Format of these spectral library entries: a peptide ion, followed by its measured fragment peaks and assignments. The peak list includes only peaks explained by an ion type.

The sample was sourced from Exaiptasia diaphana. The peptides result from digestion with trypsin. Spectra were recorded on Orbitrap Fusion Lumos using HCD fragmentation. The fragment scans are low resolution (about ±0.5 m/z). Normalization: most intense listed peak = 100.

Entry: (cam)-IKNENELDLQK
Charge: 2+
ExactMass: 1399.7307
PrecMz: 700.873
质荷比 | 相对强度 [%] | 归属
---: | ---: | ---:
129.1 | 78 | y1-H2O+
143.1 | 100 | a1+
147.2 | 17 | y1+
257.2 | 7 | y2-H2O+
258.2 | 14 | y2-NH3+
275.2 | 10 | y2+
299.3 | 15 | b2+
385.3 | 7 | a3+
388.3 | 12 | y3+
503.4 | 11 | y4+
615.8 | 14 | y10++
616.6 | 23 | y5+
692.1 | 7 | precursor-H2O++
859.6 | 8 | y7+
988.6 | 7 | y8+
1013.6 | 9 | b8+
1085.6 | 9 | y9-NH3+
1086.6 | 6 | y9-NH3+ isotope
1102.6 | 44 | y9+
1103.6 | 31 | y9+ isotope
1230.7 | 10 | y10+
1231.7 | 9 | y10+ isotope
Confidence in the match: 0.85